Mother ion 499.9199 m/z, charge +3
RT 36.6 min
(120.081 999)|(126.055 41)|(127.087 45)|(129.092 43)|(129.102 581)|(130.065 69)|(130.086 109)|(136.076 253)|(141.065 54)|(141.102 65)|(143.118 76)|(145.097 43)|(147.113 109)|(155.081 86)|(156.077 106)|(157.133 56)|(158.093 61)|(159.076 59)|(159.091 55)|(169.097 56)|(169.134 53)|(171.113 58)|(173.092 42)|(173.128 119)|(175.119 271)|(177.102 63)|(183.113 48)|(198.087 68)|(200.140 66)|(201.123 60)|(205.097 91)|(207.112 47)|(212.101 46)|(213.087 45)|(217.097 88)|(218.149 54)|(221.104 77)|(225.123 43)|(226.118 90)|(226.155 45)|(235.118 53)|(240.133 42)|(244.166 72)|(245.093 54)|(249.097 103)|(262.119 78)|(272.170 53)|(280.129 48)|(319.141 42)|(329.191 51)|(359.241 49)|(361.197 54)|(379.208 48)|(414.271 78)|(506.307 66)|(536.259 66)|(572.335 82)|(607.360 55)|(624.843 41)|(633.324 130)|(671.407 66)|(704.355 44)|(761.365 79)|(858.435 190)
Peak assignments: [(120.081, "F immonium"), (129.102, "y1-H2O"), (858.435, "y10"), (633.324, "y7"), (130.086, "y1-NH3"), (147.113, "y1"), (226.118, "internal-PGA"), (761.365, "y9"), (262.119, "b2"), (536.259, "y6"), (200.140, "y2-H2O"), (201.123, "y2-NH3"), (245.093, "b2-NH3"), (218.149, "y2"), (379.208, "internal-LQH"), (704.355, "y8"), (225.123, "y5++")]
What it could be:
1. FNLQHPGAPSGSSAK 0.99
Mods: none
Molecular formula: C65H100N20O21
Precursor error: +0.5 ppm
Backbone bonds with an ion: 9 of 14
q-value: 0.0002
Observed mass: 1496.738 Da

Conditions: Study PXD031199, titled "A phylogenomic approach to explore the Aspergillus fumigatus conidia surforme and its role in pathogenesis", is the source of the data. The sample: material: conidial surface peptides (trypsin shaving); medium: potato dextrose agar. Digestion protease: trypsin. Source instrument: Q Exactive HF.